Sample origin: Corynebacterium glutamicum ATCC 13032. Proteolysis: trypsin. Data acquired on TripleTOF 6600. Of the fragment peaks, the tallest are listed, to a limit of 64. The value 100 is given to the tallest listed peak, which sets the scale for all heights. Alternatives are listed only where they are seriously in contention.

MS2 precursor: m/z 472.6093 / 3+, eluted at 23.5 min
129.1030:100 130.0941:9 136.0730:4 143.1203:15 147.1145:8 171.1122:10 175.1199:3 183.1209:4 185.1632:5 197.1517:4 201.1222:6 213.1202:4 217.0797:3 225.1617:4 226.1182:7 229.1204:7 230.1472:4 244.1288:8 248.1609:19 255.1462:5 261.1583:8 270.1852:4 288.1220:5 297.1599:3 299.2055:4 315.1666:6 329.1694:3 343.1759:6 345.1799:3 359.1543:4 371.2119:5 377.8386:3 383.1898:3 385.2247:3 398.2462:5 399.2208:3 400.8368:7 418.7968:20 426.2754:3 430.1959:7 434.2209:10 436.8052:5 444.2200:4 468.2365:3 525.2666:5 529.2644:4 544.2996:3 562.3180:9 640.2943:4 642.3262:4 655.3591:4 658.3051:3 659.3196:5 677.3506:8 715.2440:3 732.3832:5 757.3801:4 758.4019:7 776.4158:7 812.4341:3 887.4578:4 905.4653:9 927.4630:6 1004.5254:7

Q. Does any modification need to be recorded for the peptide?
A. No reportable modification.

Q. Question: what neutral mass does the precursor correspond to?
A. Result 1414.806 Da; calc: (m/z − 1.00728) × 3.

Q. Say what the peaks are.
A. 147.11 y1 +K, 248.16 y2 +T, 434.22 y4 +AD, 562.32 y5 +K, 677.35 y6 +D, 776.42 y7 +V, 905.47 y8 +E, 1004.53 y9 +V, 299.21 b3 +LKG, 129.10 y1-H2O, 230.15 y2-H2O, 345.18 y3-H2O, 544.30 y5-H2O, 758.40 y7-H2O, 887.46 y8-H2O, 444.22 y8-H2O^2, 225.16 b2-NH3, 288.12 int ADT, 315.17 int DKA, 430.20 int DKAD

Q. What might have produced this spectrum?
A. LKGIVEVDKADTK (99%)

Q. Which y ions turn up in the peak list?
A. y1, y2, y4, y5, y6, y7, y8 and y9.

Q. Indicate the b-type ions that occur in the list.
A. b3.